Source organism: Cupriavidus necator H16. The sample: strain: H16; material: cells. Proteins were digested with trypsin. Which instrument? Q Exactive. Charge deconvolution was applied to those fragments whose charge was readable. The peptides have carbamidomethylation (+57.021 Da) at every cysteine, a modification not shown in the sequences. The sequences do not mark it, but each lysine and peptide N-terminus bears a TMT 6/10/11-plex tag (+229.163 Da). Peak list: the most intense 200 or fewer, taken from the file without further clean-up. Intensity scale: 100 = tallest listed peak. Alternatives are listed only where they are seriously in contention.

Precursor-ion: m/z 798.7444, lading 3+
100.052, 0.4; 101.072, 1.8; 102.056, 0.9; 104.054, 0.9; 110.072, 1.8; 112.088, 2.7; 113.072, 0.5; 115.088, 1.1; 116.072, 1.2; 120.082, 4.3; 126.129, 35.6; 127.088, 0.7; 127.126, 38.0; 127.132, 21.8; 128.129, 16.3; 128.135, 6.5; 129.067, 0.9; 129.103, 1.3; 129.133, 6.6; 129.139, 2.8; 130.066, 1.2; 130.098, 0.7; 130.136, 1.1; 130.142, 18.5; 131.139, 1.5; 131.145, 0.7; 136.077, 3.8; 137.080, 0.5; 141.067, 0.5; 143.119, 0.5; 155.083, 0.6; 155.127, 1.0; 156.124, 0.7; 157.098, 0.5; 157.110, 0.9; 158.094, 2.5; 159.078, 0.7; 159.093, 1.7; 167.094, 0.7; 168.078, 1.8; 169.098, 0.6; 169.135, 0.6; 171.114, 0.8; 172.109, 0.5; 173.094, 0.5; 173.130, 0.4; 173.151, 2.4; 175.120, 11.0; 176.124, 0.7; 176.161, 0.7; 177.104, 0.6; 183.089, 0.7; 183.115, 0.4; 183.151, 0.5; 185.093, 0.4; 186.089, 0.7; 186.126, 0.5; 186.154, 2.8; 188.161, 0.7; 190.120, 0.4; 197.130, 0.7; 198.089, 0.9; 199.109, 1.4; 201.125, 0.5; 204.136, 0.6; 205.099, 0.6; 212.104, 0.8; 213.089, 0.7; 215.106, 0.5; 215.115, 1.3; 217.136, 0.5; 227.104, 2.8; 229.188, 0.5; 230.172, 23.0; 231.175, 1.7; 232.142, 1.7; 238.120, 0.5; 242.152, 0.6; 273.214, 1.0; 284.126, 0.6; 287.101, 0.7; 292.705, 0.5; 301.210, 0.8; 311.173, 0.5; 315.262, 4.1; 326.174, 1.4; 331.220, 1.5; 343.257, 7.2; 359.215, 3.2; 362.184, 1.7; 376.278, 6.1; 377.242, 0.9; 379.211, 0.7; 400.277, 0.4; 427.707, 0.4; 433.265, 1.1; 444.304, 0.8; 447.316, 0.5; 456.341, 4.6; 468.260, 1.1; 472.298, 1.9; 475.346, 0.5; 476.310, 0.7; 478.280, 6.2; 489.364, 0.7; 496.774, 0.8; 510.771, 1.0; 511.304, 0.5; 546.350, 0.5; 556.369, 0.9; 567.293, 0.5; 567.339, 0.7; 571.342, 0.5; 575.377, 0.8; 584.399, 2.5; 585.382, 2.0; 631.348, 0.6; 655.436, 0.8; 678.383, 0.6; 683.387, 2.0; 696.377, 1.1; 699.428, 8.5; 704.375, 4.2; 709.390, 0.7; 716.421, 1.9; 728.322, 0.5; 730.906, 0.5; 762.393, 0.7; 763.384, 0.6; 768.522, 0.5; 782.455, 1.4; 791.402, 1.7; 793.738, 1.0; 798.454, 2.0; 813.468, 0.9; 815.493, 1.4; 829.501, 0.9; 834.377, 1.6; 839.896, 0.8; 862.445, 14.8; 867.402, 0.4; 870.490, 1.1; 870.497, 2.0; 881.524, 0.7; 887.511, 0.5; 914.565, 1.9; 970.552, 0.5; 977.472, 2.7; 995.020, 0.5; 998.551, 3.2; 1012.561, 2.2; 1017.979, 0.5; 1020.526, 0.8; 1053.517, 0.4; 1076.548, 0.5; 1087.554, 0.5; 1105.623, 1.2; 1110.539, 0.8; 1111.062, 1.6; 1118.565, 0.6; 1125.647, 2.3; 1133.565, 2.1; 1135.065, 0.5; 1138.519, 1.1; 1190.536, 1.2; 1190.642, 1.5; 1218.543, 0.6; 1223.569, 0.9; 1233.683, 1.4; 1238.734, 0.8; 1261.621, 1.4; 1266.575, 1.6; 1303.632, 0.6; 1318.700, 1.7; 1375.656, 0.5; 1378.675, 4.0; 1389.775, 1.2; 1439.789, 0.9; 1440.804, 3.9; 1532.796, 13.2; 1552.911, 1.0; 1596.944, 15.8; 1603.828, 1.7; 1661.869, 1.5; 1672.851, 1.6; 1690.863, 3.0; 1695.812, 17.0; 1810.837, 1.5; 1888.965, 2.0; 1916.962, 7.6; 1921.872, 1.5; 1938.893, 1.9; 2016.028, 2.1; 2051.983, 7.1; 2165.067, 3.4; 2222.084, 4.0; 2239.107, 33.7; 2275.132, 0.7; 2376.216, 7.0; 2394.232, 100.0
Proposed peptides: unidentified
Measured neutral mass: 2393.211 Da